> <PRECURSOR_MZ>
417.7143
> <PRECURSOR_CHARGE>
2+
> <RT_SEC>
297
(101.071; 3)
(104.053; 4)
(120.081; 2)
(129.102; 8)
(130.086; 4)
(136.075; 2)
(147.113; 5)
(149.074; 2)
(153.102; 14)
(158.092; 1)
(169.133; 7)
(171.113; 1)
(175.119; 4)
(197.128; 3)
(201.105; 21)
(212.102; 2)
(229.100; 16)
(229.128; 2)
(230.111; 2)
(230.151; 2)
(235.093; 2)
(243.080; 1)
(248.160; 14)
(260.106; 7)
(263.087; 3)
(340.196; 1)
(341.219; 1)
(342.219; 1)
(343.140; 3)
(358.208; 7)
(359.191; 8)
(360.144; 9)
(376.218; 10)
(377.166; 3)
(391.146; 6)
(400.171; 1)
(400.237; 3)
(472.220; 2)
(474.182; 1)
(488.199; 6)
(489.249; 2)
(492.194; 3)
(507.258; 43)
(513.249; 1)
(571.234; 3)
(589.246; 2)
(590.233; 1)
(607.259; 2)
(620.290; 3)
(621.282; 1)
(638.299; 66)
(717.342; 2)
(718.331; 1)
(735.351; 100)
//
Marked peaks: 101.071: imm. Q, 104.053: imm. M, 129.102: y1-H2O, 130.086: y1-NH3, 147.113: y1, 169.133: a2, 197.128: b2, 201.105: internal-PM-CO, 212.102: internal-QT-H2O, 229.100: internal-PM, 230.111: internal-QT, 230.151: y2-H2O, 235.093: internal-MM-CO, 248.160: y2, 260.106: internal-MQ, 263.087: internal-MM, 358.208: y3-H2O, 359.191: y3-NH3, 376.218: y3, 391.146: internal-MMQ, 488.199: internal-PMMQ, 489.249: y4-H2O, 492.194: internal-MMQT, 507.258: y4, 589.246: internal-PMMQT, 620.290: y5-H2O, 638.299: y5, 717.342: y6-H2O, 718.331: y6-NH3, 735.351: y6
Candidate: VPMMQTK, 0.99
Elemental formula: C35H63N9O10S2 | Calculated monoisotopic mass: 833.4139 Da | Precursor error: +0.1 ppm | Stretches of unproven order: none

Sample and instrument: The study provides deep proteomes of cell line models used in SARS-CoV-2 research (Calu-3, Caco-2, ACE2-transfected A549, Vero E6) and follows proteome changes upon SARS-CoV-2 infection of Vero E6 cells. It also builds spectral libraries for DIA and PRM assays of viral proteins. Sample details: material: cells. Cleaved with trypsin. Run on Orbitrap Fusion Lumos.